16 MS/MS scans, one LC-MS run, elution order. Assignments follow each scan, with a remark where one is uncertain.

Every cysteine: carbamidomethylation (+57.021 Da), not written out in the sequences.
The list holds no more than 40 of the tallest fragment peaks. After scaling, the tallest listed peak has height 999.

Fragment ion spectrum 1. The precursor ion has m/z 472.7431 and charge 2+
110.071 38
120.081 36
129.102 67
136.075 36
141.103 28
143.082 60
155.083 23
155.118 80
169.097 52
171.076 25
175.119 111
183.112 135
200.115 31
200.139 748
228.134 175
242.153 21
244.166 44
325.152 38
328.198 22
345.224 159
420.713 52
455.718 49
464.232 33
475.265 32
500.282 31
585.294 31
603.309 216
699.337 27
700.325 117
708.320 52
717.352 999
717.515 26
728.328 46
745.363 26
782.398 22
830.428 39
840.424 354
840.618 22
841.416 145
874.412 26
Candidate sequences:
1) NLNEQ(deam)GLR, probability 0.98
Molecular formula: C38H65N13O15 | Backbone bonds with an ion: 4 of 7 | Order not fixed by the main ion series: N1-L2, E4-Q5, G6-L7
Peak assignments:
y1	175.119
y3	345.224
y5	603.309
y6	717.352
b2	228.134
y3-NH3	328.198
y5-H2O	585.294
y6-H2O	699.337
y6-NH3	700.325
b3-NH3	325.152
a2	200.139
prec-NH3++	464.232

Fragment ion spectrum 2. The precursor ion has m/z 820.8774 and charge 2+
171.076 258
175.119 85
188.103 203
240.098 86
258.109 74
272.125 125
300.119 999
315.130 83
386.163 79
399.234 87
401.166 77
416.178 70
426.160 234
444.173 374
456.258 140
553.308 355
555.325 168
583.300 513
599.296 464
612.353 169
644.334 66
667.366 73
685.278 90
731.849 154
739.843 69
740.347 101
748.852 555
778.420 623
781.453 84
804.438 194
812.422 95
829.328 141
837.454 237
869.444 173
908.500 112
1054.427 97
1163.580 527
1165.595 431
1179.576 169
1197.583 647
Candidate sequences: not identified

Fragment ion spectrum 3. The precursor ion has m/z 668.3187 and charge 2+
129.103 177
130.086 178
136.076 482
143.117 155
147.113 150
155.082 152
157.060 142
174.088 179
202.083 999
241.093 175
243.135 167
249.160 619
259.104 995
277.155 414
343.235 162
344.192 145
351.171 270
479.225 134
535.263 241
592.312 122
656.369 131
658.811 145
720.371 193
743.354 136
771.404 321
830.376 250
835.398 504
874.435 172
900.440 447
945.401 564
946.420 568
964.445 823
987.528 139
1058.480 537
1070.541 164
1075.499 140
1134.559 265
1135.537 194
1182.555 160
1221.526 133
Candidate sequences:
1) NSGIEN(deam)GALQGM(ox)K, probability 0.90
Molecular formula: C53H90N16O22S | Backbone bonds with an ion: 9 of 12 | Order not fixed by the main ion series: N1-S2, G7-A8, G11-M12
Peak assignments:
y1	147.113
y3	351.171
y4	479.225
y5	592.312
y7	720.371
y8	835.398
y9	964.445
b2	202.083
b3	259.104
y1-H2O	129.103
y1-NH3	130.086
y7-CH4SO	656.369
y8-CH4SO	771.404
y9-CH4SO	900.440
b3-H2O	241.093
a2	174.088
IE internal	243.135

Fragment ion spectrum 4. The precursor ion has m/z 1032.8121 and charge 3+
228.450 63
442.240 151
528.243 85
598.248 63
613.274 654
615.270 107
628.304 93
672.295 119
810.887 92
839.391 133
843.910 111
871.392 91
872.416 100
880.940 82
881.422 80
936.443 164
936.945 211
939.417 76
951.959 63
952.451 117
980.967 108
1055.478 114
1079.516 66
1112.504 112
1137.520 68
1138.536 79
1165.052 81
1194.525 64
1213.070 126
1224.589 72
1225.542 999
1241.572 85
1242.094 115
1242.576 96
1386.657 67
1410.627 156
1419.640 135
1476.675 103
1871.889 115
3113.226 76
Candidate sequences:
1) GDKGEQGPP(ox)GPTGPQGPIGQP(ox)GPSGADGEP(ox)GPR, probability 0.35
Peak assignments:
y4	442.240
y6	628.304
y9	871.392
y11	1055.478
y11++	528.243
y12	1112.504
y13	1225.542
y13++	613.274
y15	1410.627
y17++	810.887
y18++	839.391
y20++	951.959
y23++	1079.516
y26++	1213.070
y27++	1241.572
b6	615.270
b7	672.295
b10	939.417
b12	1137.520
b13	1194.525
b15	1419.640
b16	1476.675
b18++	843.910
b19++	872.416
b20	1871.889
b20++	936.443
b6-NH3	598.248
b20++ isotope	936.945

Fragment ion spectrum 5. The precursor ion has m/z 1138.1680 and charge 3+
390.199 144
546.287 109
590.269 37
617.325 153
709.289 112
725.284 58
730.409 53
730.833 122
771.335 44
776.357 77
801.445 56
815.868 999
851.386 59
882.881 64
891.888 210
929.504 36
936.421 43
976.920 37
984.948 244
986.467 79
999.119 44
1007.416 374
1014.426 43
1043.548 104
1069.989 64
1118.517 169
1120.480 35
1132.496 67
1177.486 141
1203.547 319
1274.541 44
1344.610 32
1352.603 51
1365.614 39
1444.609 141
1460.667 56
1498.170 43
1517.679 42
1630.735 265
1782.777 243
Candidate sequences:
1) GSEGSP(ox)GHPGQP(ox)GPP(ox)GPP(ox)GAP(ox)GPCCGGGAAIAGVGGEK, probability 0.35
2) GSEGSPGHP(ox)GQP(ox)GPP(ox)GPP(ox)GAP(ox)GPCCGGGAAIAGVGGEK, probability 0.35
The fragments leave the site open.
Peak assignments under the best match:
y4	390.199
y6	546.287
y7	617.325
y8	730.409
y9	801.445
y11	929.504
y13	1043.548
y16	1460.667
y16++	730.833
y17	1517.679
y18	1630.735
y18++	815.868
y19++	851.386
y21++	936.421
y22++	984.948
y24++	1069.989
y25++	1118.517
y27++	1203.547
y30++	1344.610
y33++	1498.170
b8	725.284
b11	1007.416
b13	1177.486
b14	1274.541
b16	1444.609
b17++	771.335
b20	1782.777
b20++	891.888
b22++	976.920
b20-H2O++	882.881
prec-NH3+++	1132.496
P(ox)GHPGQ internal	590.269

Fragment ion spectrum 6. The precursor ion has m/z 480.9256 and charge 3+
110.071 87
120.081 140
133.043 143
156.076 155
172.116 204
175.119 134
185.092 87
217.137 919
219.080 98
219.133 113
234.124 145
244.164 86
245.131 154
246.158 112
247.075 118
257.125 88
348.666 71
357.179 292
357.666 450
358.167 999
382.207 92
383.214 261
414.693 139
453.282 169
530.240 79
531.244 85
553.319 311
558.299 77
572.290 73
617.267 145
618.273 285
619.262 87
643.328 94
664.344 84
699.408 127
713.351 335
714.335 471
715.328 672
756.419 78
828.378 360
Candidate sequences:
1) IGSQDALIAHYPR, probability 0.80
Peak assignments:
y1	175.119
y4	572.290
y5	643.328
y6	756.419
y12++	664.344
imm. H	110.071

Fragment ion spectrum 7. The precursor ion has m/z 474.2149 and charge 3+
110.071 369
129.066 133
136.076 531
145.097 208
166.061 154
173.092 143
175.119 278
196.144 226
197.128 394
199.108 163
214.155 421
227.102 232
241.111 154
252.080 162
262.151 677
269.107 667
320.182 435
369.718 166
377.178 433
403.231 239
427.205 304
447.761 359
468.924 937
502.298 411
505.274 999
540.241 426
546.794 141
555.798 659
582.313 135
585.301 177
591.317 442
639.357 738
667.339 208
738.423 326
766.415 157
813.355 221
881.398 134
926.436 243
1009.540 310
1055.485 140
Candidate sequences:
1) MHPELGS(-h2o)FYDSR, probability 0.85
Molecular formula: C63H89N17O19S | Backbone bonds with an ion: 8 of 11 | Order not fixed by the main ion series: M1-H2, G6-F8
Peak assignments:
y1	175.119
y2	262.151
y3	377.178
y4	540.241
y7	813.355
y8	926.436
y9	1055.485
b2	269.107
b8	881.398
a2	241.111
imm. H	110.071
imm. Y	136.076

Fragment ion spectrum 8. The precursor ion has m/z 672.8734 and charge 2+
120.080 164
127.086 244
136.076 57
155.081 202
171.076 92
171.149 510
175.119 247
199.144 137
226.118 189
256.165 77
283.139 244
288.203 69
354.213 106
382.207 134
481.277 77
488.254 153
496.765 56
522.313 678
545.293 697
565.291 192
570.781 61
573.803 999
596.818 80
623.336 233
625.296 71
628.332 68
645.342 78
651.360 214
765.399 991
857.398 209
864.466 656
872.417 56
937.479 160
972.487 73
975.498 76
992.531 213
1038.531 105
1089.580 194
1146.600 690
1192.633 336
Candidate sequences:
1) VVGPQVNEPHIR, probability 0.99
Molecular formula: C59H97N19O17 | Backbone bonds with an ion: 10 of 11 | Order not fixed by the main ion series: P9-H10
Peak assignments:
y1	175.119
y2	288.203
y4	522.313
y5	651.360
y6	765.399
y7	864.466
y8	992.531
y8++	496.765
y9	1089.580
y9++	545.293
y10	1146.600
y10++	573.803
y11++	623.336
b2	199.144
b3	256.165
b5	481.277
y8-NH3	975.498
y8-NH3++	488.254
y10-NH3++	565.291
a2	171.149
GP-CO internal	127.086
GP internal	155.081
PQ internal	226.118
GPQ internal	283.139
VGPQ internal	382.207

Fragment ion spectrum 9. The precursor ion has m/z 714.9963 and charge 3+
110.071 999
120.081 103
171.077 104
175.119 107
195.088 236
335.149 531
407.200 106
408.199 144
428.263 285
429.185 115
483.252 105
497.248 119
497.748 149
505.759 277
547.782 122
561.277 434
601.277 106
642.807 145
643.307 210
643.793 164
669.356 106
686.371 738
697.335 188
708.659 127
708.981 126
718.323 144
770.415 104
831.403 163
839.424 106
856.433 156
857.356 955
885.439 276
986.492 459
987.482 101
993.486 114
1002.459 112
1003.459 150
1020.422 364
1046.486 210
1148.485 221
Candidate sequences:
1) HGNVFLTSHQYPFYDCR picked at isotope +2, probability 0.99
Molecular formula: C97H133N27O27S | Backbone bonds with an ion: 9 of 16 | Order not fixed by the main ion series: N3-V4, F5-S8, P12-D15
Peak assignments:
y1	175.119
y2	335.149
y6	857.356
y6++	429.185
y7	1020.422
y8	1148.485
y16++	1002.459
b2	195.088
b4	408.199
b8	856.433
b9	993.486
b9++	497.248
b10++	561.277
b11++	642.807
prec-NH3+++	708.659
imm. H	110.071
imm. F	120.081
b9++ isotope	497.748
b11++ isotope	643.307

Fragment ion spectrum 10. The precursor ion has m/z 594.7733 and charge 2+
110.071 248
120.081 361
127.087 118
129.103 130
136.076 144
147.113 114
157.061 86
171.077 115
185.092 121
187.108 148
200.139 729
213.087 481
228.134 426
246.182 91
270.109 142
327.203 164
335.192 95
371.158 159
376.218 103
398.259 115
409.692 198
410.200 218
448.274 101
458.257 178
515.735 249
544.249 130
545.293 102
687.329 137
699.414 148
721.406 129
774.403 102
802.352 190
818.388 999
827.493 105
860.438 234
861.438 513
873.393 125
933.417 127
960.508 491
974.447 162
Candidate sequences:
1) TGPDPSEEAGTK, probability 0.99
Molecular formula: C48H77N13O22 | Backbone bonds with an ion: 6 of 11 | Order not fixed by the main ion series: P5-E8, A9-T11
Peak assignments:
y1	147.113
y4	376.218
y8	818.388
y8++	409.692
y9	933.417
y10++	515.735
y11++	544.249
b4	371.158
y1-H2O	129.103
a3	228.134
GPD internal	270.109

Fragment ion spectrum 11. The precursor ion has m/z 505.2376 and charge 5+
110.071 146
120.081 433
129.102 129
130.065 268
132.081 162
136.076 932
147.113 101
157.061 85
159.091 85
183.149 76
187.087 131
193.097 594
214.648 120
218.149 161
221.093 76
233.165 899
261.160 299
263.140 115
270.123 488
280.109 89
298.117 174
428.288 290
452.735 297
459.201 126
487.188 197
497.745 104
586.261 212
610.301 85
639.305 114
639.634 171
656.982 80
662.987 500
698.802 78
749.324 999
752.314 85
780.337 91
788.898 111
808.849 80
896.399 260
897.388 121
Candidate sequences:
1) EWGYASHN(deam)GPEHWHELYPIAK, probability 0.65
2) EWGYASHNGPEHWHELYPIAK picked at isotope +1, probability 0.10
A deamidated peptide is hard to tell from a heavier isotope of the unmodified one.
Peak assignments under the best match:
y1	147.113
y2	218.149
y4	428.288
y4++	214.648
y13++	788.898
y15+++	610.301
y16+++	639.305
y17+++	662.987
y1-H2O	129.102
b2-H2O	298.117
YASH internal	459.201
imm. H	110.071
imm. Y	136.076
imm. W	159.091

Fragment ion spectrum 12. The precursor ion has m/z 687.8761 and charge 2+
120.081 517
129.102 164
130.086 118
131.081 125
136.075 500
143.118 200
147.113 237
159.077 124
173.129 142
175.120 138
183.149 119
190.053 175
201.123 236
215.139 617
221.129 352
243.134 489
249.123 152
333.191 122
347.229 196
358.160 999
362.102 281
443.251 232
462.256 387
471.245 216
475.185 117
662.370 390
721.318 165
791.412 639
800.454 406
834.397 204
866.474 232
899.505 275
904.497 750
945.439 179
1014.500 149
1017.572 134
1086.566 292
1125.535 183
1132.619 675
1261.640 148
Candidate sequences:
1) LEDILESIN(deam)SIK, probability 0.90
Molecular formula: C60H103N13O23 | Backbone bonds with an ion: 9 of 11 | Order not fixed by the main ion series: S7-I8, S10-I11
Peak assignments:
y1	147.113
y3	347.229
y4	462.256
y6	662.370
y7	791.412
y8	904.497
y9	1017.572
y10	1132.619
y11	1261.640
b2	243.134
b3	358.160
b4	471.245
y1-H2O	129.102
y1-NH3	130.086
a2	215.139
a4	443.251
SI-CO internal	173.129
SI internal	201.123

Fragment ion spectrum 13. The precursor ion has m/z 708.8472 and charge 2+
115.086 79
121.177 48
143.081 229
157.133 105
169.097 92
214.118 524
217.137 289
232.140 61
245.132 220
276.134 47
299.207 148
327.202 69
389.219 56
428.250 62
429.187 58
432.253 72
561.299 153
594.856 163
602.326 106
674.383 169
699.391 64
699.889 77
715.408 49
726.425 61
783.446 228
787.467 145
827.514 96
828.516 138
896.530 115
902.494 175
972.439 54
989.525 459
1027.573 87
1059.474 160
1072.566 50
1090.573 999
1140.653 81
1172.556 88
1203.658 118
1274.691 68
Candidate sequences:
1) MLISSEDVLHSW, probability 0.80
Peak assignments:
y3	429.187
y8	972.439
y9	1059.474
y10	1172.556
b2	245.132
a2	217.137

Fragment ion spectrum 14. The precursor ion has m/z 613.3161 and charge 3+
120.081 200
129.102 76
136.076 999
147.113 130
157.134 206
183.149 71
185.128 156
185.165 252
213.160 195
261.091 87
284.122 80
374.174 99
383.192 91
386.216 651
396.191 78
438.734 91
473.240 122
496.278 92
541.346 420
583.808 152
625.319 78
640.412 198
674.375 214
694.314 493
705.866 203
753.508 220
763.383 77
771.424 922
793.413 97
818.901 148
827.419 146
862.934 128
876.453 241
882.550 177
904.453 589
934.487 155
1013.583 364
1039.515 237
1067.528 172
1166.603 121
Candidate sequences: no reliable match

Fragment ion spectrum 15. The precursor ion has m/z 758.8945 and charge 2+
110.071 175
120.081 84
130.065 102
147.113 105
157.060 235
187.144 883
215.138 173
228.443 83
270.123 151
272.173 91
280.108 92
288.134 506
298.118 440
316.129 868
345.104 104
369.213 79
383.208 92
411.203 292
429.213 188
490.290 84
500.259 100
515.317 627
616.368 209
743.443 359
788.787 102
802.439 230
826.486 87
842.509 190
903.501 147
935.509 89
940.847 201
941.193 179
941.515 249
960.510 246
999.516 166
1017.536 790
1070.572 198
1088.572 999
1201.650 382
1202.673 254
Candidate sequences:
1) EWIAGGTWTPSALK, probability 0.99
Molecular formula: C71H105N17O20 | Backbone bonds with an ion: 9 of 13 | Order not fixed by the main ion series: E1-W2, P10-L13
Peak assignments:
y1	147.113
y5	515.317
y6	616.368
y7	802.439
y8	903.501
y9	960.510
y10	1017.536
y11	1088.572
y12	1201.650
b2	316.129
b3	429.213
b4	500.259
y10-H2O	999.516
y11-H2O	1070.572
b2-H2O	298.118
b3-H2O	411.203
a2	288.134
PSAL internal	369.213

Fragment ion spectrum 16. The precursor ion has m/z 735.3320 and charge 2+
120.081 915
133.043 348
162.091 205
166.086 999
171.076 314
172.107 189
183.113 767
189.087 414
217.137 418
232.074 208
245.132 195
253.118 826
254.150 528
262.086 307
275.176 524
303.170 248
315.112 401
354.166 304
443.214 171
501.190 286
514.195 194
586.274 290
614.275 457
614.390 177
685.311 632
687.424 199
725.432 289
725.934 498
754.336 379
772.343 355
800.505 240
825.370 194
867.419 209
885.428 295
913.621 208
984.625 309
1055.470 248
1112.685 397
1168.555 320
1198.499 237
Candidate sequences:
1) LSAPGCWLACTSF, probability 0.99
Molecular formula: C65H96N16O19S2 | Backbone bonds with an ion: 7 of 12 | Order not fixed by the main ion series: L1-A3, P4-W7
Peak assignments:
y1	166.086
y2	253.118
y3	354.166
y4	514.195
y10	1198.499
b7	772.343
b8	885.428
b2-H2O	183.113
b3-H2O	254.150
b7-H2O	754.336
b8-H2O	867.419
TS-H2O internal	171.076
TS internal	189.087
AC internal	232.074
CT internal	262.086
PGC internal	315.112
PGCW internal	501.190
PGCWL internal	614.275
PGCWLA internal	685.311
imm. F	120.081
imm. C(cam)	133.043

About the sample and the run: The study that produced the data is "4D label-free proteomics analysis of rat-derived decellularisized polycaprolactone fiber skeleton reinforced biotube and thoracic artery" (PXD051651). Sample species: Rattus norvegicus. The digesting enzyme was trypsin. The spectra come from Orbitrap Fusion, and fragmentation was by HCD.